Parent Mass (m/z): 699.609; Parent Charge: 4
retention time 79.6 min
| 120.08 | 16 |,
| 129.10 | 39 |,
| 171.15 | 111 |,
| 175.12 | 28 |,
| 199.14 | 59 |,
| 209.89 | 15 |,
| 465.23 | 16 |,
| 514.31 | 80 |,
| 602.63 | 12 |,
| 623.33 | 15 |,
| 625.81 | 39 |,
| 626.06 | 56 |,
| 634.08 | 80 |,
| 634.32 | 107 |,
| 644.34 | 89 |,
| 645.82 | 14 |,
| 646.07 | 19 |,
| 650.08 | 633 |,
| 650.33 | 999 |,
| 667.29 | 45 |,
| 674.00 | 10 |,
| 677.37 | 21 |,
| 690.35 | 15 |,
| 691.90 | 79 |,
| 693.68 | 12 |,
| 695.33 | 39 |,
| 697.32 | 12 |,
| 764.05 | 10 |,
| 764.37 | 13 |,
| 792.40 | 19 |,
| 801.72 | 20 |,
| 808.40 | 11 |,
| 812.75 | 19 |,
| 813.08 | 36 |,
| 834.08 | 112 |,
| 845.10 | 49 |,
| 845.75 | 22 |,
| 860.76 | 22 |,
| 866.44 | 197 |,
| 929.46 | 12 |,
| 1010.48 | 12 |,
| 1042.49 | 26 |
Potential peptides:
- VVPPLDEDGRSLLSQM[+15.9949]LHYDPNKR	strong
Mods: oxidation on M16 | Intensity explained: 76% | Observed mass: 2794.407 Da | Order not fixed by the main ion series: P4-D8, G9-L17, Y19-D20, P21-K23
Explained peaks: 175.12 y1 +R; 514.31 y4 +PNK; 792.40 y6 +YD; 929.46 y7 +H; 465.23 y7^2; 644.34 y16^3; 834.08 y21^3; 625.81 y21^4; 866.44 y22^3 +P; 650.08 y22^4; 199.14 b2 +VV; 171.15 a2; 626.06 y21^4 iso1; 650.33 y22^4 iso1

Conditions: Organism(s): Homo sapiens. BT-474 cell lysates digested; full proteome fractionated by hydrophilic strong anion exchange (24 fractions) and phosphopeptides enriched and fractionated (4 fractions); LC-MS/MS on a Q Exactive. The sample: material: cultured breast cancer cells. For digestion, trypsin was used. The technique used to fragment the peptides was HCD.